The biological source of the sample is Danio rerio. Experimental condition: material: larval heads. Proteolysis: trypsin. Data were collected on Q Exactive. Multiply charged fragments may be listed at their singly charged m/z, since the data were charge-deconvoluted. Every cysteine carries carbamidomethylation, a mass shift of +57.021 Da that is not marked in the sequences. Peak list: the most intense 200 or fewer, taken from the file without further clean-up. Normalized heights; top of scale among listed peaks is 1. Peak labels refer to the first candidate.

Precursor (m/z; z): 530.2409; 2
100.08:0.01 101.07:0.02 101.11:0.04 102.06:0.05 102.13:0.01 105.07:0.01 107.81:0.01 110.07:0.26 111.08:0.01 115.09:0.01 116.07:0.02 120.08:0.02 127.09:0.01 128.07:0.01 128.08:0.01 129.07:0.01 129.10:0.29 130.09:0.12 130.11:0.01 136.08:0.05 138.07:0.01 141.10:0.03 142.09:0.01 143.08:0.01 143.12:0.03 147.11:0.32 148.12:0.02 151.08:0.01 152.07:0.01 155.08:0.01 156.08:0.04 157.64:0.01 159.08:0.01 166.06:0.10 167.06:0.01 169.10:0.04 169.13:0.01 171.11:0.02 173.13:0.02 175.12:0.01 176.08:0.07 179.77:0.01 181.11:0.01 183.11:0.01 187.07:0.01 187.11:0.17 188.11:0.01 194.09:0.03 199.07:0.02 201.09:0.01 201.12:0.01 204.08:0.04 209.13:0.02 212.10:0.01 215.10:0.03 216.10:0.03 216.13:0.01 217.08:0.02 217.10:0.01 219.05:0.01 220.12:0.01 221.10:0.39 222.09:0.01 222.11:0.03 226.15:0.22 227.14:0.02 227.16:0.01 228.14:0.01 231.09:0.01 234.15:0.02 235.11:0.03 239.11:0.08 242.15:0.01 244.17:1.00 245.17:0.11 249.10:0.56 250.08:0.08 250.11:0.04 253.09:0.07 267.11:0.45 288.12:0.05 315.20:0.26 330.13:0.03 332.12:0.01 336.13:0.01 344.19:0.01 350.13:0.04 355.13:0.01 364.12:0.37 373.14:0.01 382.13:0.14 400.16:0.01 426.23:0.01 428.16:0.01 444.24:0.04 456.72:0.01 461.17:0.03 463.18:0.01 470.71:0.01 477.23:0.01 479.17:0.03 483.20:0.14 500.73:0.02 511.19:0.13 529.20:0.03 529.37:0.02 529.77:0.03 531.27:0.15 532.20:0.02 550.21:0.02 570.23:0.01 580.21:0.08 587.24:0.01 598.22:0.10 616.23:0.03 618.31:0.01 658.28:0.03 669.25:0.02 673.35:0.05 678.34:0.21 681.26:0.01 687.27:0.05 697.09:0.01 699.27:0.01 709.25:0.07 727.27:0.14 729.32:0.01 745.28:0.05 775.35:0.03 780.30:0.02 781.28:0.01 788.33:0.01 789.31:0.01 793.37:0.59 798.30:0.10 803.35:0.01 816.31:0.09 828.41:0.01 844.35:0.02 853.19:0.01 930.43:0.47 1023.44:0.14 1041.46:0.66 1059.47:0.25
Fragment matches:
m/z 147.11: y1 +K
m/z 244.17: y2 +P
m/z 315.20: y3 +A
m/z 444.24: y4 +E
m/z 678.34: y6 +FS
m/z 793.37: y7 +D
m/z 930.43: y8 +H
m/z 267.11: b2 +EH
m/z 382.13: b3 +D
m/z 616.23: b5 +FS
m/z 745.28: b6 +E
m/z 373.14: b6++
m/z 816.31: b7 +A
m/z 129.10: y1-H2O
m/z 130.09: y1-NH3
m/z 226.15: y2-H2O
m/z 227.14: y2-NH3
m/z 426.23: y4-H2O
m/z 456.72: y8-H2O++
m/z 249.10: b2-H2O
m/z 364.12: b3-H2O
m/z 511.19: b4-H2O
m/z 598.22: b5-H2O
m/z 727.27: b6-H2O
m/z 798.30: b7-H2O
m/z 102.06: a1
m/z 239.11: a2
m/z 1059.47: precursor
m/z 141.10: int(AP-CO)
m/z 169.10: int(AP)
m/z 199.07: int(SE-H2O)
m/z 201.09: int(EA)
m/z 217.08: int(SE)
m/z 235.11: int(FS)
m/z 253.09: int(HD)
m/z 288.12: int(SEA)
m/z 332.12: int(DFS-H2O)
m/z 350.13: int(DFS)
m/z 400.16: int(HDF)
m/z 479.17: int(DFSE)
m/z 101.11: immonium K
m/z 110.07: immonium H
m/z 120.08: immonium F
m/z 111.08: immonium H 13C
m/z 130.11: y1-H2O 13C
m/z 148.12: y1 13C
m/z 227.16: y2-H2O 13C
m/z 245.17: y2 13C
Proposed sequence: EHDFSEAPK [secure]
Elemental formula: C46H66N12O17 | Calculated monoisotopic mass: 1058.4669 Da | Share of listed intensity explained: 67% | Bond coverage: 7 of 8 | Measured neutral mass: 1058.467 Da